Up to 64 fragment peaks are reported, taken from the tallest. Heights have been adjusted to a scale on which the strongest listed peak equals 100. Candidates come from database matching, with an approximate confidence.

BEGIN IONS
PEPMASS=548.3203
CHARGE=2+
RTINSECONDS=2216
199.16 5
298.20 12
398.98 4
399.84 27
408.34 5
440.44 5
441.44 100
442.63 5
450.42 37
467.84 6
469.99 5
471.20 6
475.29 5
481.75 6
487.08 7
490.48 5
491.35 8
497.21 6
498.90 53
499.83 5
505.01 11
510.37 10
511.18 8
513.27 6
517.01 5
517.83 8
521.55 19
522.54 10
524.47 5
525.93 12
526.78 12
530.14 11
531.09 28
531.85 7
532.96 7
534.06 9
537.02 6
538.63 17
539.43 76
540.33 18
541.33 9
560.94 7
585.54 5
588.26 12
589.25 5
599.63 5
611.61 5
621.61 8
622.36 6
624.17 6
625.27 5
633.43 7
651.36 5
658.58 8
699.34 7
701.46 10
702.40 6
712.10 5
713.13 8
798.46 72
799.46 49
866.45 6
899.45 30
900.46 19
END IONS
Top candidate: VPTPIINWR, probability 99%
Chemical formula: C52H82N14O12 | Calculated mass: 1094.6237 Da | Mass error: +2.2 ppm | Explained intensity: 51% | Bonds covered: 6 of 8 | Source protein: Basement membrane-specific heparan sulfate proteoglycan core protein (HSPG2, P98160) | Position in protein: 433-441 | Protein's organism: Homo sapiens | Termini: one end was not made by the enzyme | Residues whose order the peaks leave open: N7-R9
Annotated peaks: 298.20 = b3; 399.84 = y6^2; 441.44 = y7-18^2; 450.42 = y7^2; 475.29 = y3; 498.90 = y8^2; 539.43 = prec-18^2; 588.26 = y4; 589.25 = y4 isotope; 701.46 = y5; 798.46 = y6; 899.45 = y7; 900.46 = y7 isotope

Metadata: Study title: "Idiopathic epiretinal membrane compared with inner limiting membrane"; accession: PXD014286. Sample organism: Homo sapiens. Sample details: material: epiretinal membrane; clinical group: idiopathic epiretinal membrane. Cleavage enzyme: trypsin. Instrument used: Orbitrap Fusion. Fragmentation used: CID. Fragment m/z values are accurate only to about 0.5.